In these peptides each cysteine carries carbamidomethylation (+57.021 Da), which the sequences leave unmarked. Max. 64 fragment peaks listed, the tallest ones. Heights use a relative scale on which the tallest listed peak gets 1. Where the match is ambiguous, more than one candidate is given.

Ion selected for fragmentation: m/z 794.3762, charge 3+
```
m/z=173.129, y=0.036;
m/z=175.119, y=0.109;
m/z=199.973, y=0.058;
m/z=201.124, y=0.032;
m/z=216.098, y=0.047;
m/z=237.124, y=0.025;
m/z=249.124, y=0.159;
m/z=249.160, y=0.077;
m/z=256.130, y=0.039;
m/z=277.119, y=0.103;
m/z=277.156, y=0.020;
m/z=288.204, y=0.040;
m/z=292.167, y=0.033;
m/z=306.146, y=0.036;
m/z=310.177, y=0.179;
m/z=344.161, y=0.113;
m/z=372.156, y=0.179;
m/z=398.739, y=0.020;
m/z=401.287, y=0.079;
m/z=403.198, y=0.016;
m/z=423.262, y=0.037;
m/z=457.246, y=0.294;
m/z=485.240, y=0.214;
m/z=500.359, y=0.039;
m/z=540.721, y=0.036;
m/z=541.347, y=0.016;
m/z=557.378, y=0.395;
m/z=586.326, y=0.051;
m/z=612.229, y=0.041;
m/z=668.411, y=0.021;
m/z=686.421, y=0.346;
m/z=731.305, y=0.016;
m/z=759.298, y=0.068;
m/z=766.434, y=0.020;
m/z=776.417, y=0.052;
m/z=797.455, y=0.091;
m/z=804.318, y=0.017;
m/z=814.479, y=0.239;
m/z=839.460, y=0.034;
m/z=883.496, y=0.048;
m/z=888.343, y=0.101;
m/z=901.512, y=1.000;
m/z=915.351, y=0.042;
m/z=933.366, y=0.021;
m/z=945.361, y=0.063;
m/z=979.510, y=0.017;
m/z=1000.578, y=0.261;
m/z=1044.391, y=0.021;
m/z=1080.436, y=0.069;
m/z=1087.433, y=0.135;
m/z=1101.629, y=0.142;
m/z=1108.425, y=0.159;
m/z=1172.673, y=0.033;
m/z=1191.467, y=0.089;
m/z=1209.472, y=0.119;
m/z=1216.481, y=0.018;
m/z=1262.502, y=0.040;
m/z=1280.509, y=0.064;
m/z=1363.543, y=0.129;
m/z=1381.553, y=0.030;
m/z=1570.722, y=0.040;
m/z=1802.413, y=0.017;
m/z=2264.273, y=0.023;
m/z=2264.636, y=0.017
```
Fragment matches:
175.119,y1 +R
288.204,y2 +L
401.287,y3 +L
500.359,y4 +V
557.378,y5 +G
686.421,y6 +E
814.479,y7 +Q
901.512,y8 +S
1000.578,y9 +V
1101.629,y10 +T
1172.673,y11 +A
277.119,b2 +FE
759.298,b6
888.343,b7 +E
945.361,b8 +G
1108.425,b9 +Y
1209.472,b10 +T
1280.509,b11 +A
1381.553,b12 +T
668.411,y6-H2O
797.455,y7-NH3
398.739,y7-H2O++
883.496,y8-H2O
1191.467,b10-H2O
1262.502,b11-H2O
1363.543,b12-H2O
249.124,a2
731.305,a6
1080.436,a9
173.129,internal-TV-CO
201.124,internal-TV
216.098,internal-SQ
Proposed peptide: FESEEHEGYTATVSQEGVLLR
ID confidence: probable
Monoisotopic mass: 2380.1183 Da
Precursor mass error: -4.8 ppm
Matched intensity: 68%
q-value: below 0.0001
Observed mass: 2380.107 Da

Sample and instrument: Sample details: organism: Treponema phagedenis; material: cell pellet. The digesting enzyme was trypsin. Instrument for these spectra: Q Exactive.